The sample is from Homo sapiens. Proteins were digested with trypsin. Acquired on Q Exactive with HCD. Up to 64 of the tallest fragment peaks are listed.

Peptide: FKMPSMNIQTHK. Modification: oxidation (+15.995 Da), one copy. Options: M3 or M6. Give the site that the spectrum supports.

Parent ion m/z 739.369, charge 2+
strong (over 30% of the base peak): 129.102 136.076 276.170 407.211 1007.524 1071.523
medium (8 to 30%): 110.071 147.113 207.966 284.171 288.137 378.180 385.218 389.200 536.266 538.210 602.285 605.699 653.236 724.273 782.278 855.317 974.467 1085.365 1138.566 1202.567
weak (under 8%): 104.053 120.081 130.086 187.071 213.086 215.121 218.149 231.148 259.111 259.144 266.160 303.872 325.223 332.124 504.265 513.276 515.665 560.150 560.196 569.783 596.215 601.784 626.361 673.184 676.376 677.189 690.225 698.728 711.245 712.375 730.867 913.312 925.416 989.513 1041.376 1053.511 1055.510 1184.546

ion(s): b_3 at 407.211, y_9^2 at 536.266 and y_9 at 1071.523 | fits: M6 | does not fit: M3. The site of modification is M6; the peptide is FKMPSM(+15.99)NIQTHK.

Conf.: 0.99
Peak identities:
147.113: y_1
284.171: y_2
385.218: y_3
513.276: y_4
626.361: y_5
974.467: y_8
1071.523: y_9
536.266: y_9^2
1202.567: y_10
601.784: y_10^2
276.170: b_2
407.211: b_3
504.265: b_4
129.102: y_1-H2O
130.086: y_1-NH3
266.160: y_2-H2O
1007.524: y_9-CH4SO
1053.511: y_9-H2O
1138.566: y_10-CH4SO
1184.546: y_10-H2O
569.783: y_10-CH4SO^2
259.144: b_2-NH3
389.200: b_3-H2O
332.124: int. PSM(+15.99)
104.053: immonium M
110.071: immonium H
120.081: immonium F
602.285: y_10^2 M+1